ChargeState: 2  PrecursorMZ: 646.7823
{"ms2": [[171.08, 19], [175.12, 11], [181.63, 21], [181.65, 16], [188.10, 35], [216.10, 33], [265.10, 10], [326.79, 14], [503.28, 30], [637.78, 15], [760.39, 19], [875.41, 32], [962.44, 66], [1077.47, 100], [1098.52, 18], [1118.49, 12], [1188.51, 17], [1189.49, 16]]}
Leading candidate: NTDSDQEDQIK
Conf.: 99%
Precursor mass error: -2.1 ppm; Bond coverage: 5 of 10; Taxon: Saccharomyces cerevisiae; Precursor neutral mass: 1291.550 Da; Residues the ladder does not order: N1-T2, Q6-E7, D8-K11
Labelled peaks: y4 (503.28) | y6 +QE (760.39) | y7 +D (875.41) | y8 +S (962.44) | y9 +D (1077.47) | b2 +NT (216.10) | a2 (188.10) | precursor-H2O(2+) (637.78)

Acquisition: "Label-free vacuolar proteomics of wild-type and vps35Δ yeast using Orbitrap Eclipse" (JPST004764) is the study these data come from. The sample derives from Saccharomyces cerevisiae. Sample conditions: strain: BY4741; material: isolated vacuoles; genotype: vps35 deletion; time: stationary phase. Digestion protease: trypsin. Acquisition: HCD on Orbitrap Eclipse.